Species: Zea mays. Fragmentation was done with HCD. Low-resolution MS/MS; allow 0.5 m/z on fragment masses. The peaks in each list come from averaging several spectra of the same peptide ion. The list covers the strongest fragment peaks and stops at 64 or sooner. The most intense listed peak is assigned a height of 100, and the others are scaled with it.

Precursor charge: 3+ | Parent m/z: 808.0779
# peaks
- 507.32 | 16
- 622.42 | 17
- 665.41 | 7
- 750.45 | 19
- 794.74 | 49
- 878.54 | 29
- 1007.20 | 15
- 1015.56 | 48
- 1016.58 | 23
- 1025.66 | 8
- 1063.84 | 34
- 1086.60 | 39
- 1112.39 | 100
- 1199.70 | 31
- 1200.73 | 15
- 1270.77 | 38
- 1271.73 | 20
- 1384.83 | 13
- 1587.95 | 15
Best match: AKPDFFEGFLALAHQQFEQAK [99%]
PTMs: none
Molecular formula: C114H164N28O31
Peaks accounted for:
ion	m/z
y5+	622.42
y6+	750.45
y14++	794.74
y7+	878.54
y8+	1015.56
y8+ isotope	1016.58
y18++	1063.84
y9+	1086.60
y19++	1112.39
y10+	1199.70
y10+ isotope	1200.73
y11+	1270.77
y11+ isotope	1271.73
y14+	1587.95